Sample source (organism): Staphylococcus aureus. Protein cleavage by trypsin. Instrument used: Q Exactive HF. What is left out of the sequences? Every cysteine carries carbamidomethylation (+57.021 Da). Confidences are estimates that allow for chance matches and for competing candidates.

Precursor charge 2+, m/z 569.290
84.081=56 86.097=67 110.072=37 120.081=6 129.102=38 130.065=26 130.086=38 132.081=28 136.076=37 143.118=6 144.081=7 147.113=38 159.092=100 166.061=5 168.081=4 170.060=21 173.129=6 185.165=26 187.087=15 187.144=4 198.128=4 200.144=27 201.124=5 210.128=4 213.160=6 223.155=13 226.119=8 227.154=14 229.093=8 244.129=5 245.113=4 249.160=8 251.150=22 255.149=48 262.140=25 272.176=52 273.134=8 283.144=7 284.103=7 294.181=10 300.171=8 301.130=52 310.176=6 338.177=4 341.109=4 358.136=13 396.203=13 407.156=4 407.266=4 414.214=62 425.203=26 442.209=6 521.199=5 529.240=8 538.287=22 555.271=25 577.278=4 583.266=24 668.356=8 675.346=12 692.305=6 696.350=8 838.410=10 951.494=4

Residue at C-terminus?
Lysine, i.e. K.

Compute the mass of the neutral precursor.
Mass (neutral) 1136.565 Da, computed as (m/z − 1.00728) × 2.

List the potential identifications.
WLYHLYDK
Estimated confidence: 99%

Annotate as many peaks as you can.
ion	m/z
imm(K-NH3)	84.081
imm(L/I)	86.097
imm(H)	110.072
y1-H2O	129.102
y1-NH3	130.086
imm(Y)	136.076
y1	147.113
imm(W)	159.092
internal-HL-CO	223.155
y2-H2O	244.129
y2-NH3	245.113
internal-HL	251.150
y2	262.140
a2	272.176
internal-YH-CO	273.134
b2	300.171
internal-YH	301.130
y5^2+	338.177
internal-LYH	414.214
y3	425.203
internal-HLYD	529.240
y4	538.287
internal-YHLY	577.278
y5	675.346
y6	838.410
y7	951.494

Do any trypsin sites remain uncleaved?
Missed cleavages: none.

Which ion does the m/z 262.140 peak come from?
That's y2 at m/z 262.140, in other words the last 2 residues (DK), charge 1+.

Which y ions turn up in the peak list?
y1, y2, y3, y4, y5, y6 and y7.